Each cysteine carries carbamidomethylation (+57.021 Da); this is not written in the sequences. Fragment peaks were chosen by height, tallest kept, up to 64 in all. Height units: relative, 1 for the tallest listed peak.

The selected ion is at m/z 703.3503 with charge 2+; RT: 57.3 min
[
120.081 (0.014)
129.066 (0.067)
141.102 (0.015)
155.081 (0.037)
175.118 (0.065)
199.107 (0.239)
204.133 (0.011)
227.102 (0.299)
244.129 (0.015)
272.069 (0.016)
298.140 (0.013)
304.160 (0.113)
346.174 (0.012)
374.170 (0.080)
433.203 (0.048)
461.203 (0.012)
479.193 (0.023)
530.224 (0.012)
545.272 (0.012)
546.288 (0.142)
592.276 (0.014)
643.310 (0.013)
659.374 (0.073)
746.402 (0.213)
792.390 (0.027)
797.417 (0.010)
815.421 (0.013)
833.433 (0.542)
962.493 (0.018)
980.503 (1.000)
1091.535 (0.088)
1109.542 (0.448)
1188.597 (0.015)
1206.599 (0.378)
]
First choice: AGAPEFSSILEER - 0.99
Mods: none; Calculated mass: 1404.6885 Da; Intensity explained: 95%; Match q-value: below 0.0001; From protein: ATP synthase subunit alpha (G4VLJ0); Taxon: Schistosoma mansoni; Measured neutral mass: 1404.686 Da; Order not shown by the fragments: A1-G2
Peak assignments: Imm-F (120.081), b2 (129.066), y1 (175.118), internal PE-CO (199.107), internal PE (227.102), internal APE (298.140), y2 (304.160), internal PEF (374.170), y3 (433.203), internal PEFS (461.203), y4 (546.288), y5 (659.374), y6 (746.402), y7-H2O (815.421), y7 (833.433), y8-H2O (962.493), y8 (980.503), y9-H2O (1091.535), y9 (1109.542), y10-H2O (1188.597), y10 (1206.599)

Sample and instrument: The sample derives from Schistosoma mansoni. Recorded for this sample: material: esophageal fragment of adult worm; time: adult, 45 days after mouse infection. Digestion: trypsin. Mass spectrometer used: Q Exactive HF.